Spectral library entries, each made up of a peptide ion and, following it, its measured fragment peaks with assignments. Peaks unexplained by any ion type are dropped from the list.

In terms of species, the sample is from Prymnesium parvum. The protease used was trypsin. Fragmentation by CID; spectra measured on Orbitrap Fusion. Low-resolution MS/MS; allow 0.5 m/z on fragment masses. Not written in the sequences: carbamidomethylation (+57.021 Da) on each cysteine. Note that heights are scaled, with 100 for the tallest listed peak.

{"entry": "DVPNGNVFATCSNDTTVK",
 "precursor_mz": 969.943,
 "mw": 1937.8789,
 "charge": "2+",
 "peaks": {"347.27": [4, "y3"], "448.39": [3, "y4"], "465.17": [2, "b5-18"], "563.24": [3, "y5"], "580.10": [3, "b6-17"], "677.39": [4, "y6"], "679.36": [7, "b7-17"], "696.42": [13, "b7"], "697.43": [6, "b7 M+1"], "764.42": [5, "y7"], "825.45": [2, "b8-18"], "826.53": [12, "b8-17"], "827.41": [4, "b8-17 M+1"], "843.33": [6, "b8"], "862.91": [100, "y16^2"], "914.35": [7, "b9"], "924.32": [17, "y8"], "1015.49": [13, "b10"], "1025.48": [17, "y9"], "1026.44": [9, "y9 M+1"], "1096.59": [28, "y10"], "1175.39": [2, "b11"], "1243.62": [33, "y11"], "1342.64": [7, "y12"], "1343.60": [4, "y12 M+1"], "1456.59": [3, "y13"], "1513.67": [3, "y14"], "1724.69": [3, "y16"]}}
Certainty: 99%

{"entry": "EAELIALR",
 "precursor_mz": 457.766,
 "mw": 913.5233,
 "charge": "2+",
 "peaks": {"175.13": [7, "y1"], "201.10": [3, "b2"], "288.24": [14, "y2"], "312.16": [4, "b3-18"], "359.27": [100, "y3"], "360.10": [2, "y3 M+1"], "425.19": [33, "b4-18"], "443.33": [3, "b4"], "448.79": [17, "precursor-18^2"], "472.33": [33, "y4"], "538.29": [55, "b5-18"], "556.30": [4, "b5"], "585.46": [8, "y5"], "609.33": [10, "b6-18"], "714.52": [6, "y6"], "722.41": [5, "b7-18"], "740.43": [1, "b7"]}}
Certainty: 99%

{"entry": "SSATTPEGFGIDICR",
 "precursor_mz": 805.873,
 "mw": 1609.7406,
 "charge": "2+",
 "peaks": {"335.15": [5, "y2"], "430.22": [12, "b5-18 or y3-18"], "448.25": [8, "b5 or y3"], "563.28": [11, "y4"], "582.34": [7, "y10^2"], "623.98": [2, "y11-18^2"], "632.78": [6, "y11^2"], "713.35": [2, "b8-18"], "718.85": [3, "y13^2"], "733.47": [17, "y6"], "796.88": [13, "precursor-18^2"], "860.30": [4, "b9-18"], "878.43": [5, "b9"], "880.54": [4, "y7"], "937.36": [4, "y8"], "1030.52": [3, "b11-18"], "1163.60": [100, "y10"], "1164.55": [2, "y10 M+1"], "1264.64": [8, "y11"], "1265.56": [1, "y11 M+1"]}}
Certainty: 99%